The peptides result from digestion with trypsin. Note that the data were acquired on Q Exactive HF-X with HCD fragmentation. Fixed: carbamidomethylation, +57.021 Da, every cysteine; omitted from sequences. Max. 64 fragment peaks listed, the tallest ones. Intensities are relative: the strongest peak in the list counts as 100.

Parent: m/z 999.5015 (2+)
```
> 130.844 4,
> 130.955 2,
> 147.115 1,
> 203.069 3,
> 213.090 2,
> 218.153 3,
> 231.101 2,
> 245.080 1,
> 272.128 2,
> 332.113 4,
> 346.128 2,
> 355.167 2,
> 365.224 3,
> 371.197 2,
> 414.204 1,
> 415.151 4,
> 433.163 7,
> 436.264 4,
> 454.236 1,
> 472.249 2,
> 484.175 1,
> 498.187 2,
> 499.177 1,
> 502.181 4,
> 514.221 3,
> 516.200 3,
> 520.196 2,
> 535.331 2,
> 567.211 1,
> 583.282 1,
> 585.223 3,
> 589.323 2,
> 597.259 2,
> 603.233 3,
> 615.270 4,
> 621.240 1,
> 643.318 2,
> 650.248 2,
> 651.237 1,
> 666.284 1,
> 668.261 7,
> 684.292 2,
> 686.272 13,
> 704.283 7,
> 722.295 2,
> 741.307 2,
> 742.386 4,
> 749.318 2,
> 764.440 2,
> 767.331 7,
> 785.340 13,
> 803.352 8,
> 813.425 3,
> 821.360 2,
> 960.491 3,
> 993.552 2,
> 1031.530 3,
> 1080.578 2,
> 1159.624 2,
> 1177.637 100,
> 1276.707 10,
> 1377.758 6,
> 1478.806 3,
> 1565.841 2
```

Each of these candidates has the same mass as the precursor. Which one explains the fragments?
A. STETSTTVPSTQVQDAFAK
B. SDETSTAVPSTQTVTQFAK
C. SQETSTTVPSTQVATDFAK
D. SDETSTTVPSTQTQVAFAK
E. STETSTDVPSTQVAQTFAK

Answer: D

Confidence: 0.99
Peak assignments:
  147.115 y1
  203.069 b2
  213.090 int ET-H2O
  218.153 y2
  231.101 int ET
  245.080 int DE
  332.113 b3
  346.128 int DET
  365.224 y3
  414.204 int PSTQ
  415.151 b4-H2O
  433.163 b4
  436.264 y4
  502.181 b5-H2O
  520.196 b5
  535.331 y5
  589.323 y11^2+
  603.233 b6-H2O
  621.240 b6
  643.318 int PSTQTQ
  704.283 b7-H2O
  722.295 b7
  764.440 y7
  803.352 b8-H2O
  821.360 b8
  993.552 y9
  1080.578 y10
  1159.624 y11-H2O
  1177.637 y11
  1276.707 y12
  1377.758 y13
  1478.806 y14
  1565.841 y15